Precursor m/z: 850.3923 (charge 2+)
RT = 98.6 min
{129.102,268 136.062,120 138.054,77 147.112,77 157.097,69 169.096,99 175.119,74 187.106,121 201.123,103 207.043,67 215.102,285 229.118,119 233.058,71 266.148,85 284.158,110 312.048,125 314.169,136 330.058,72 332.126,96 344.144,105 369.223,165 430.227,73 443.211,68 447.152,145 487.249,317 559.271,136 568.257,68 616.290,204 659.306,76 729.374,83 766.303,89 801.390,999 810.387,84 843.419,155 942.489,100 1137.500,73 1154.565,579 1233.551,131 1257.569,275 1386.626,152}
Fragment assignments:
mz,ion
147.11,y1
430.23,y4
487.25,y5
616.29,y6
729.37,y7
843.42,y8
942.49,y9
1154.57,y11
129.10,y1-H2O
201.12,y2-NH3
Assignment: EDSDVPDVNIEGPDAK (fairly confident)
PTMs: none
Formula: C70H110N18O31
Precursor mass error: +6.8 ppm
Intensity explained: 31%
Bond coverage: 8 of 15
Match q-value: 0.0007
Source protein: Neuroblast differentiation-associated protein AHNAK (EGK_06115, G7NCU2)
Position in protein: 2772-2787
Species: Macaca mulatta

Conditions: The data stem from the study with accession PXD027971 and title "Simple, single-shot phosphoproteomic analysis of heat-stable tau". Species listed for the study: Macaca mulatta and Rattus norvegicus. The digesting enzyme was trypsin. MS instrument: Q Exactive.